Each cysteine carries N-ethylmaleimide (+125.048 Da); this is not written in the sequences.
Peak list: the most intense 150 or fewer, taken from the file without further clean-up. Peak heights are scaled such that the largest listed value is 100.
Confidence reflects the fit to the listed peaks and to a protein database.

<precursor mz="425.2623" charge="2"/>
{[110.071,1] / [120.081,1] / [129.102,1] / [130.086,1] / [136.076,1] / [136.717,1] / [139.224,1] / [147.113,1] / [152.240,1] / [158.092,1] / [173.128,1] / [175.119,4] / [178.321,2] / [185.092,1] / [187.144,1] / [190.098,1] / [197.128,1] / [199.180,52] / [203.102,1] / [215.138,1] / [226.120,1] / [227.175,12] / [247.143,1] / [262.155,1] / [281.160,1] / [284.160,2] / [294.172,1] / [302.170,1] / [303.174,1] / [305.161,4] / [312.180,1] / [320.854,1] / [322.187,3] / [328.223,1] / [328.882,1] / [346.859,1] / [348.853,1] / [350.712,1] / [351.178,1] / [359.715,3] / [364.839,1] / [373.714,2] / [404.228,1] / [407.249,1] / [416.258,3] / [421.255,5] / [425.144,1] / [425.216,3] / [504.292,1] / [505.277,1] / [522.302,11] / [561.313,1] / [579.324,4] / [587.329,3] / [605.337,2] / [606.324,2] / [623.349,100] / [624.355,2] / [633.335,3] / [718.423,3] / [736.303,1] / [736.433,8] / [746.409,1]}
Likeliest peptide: LITTVFR
Reliability: 99%
Close rivals: none
Modifications: none | Calculated monoisotopic mass: 848.5120 Da | Precursor error: -2.3 ppm | Matched intensity: 88% | Backbone bonds with an ion: 6 of 6 | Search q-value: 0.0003 | Order not shown by the fragments: none
Fragment matches:
120.081  immonium F
158.092  y1-NH3
175.119  y1
185.092  int(TT-H2O)
187.144  int(IT-CO)
197.128  int(IT-H2O)
199.180  a2
203.102  int(TT)
215.138  int(IT)
227.175  b2
247.143  int(VF)
284.160  int(TTV-H2O)
302.170  int(TTV)
303.174  y5-H2O 2+
305.161  y2-NH3
312.180  y5 2+
322.187  y2
328.223  b3
359.715  y6-H2O 2+
404.228  y3-NH3
416.258  precursor-H2O 2+
421.255  y3
504.292  y4-H2O
505.277  y4-NH3
522.302  y4
605.337  y5-H2O
606.324  y5-NH3
623.349  y5
624.355  y5 M+1
718.423  y6-H2O
736.433  y6

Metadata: The study covers Yarrowia lipolytica and Rhodotorula toruloides. Experimental condition: strain: IFO0880; material: cells; method: label-free data-dependent acquisition, Orbitrap Fusion Lumos. Proteins were subjected to digestion with trypsin. Precursor fragmentation: HCD.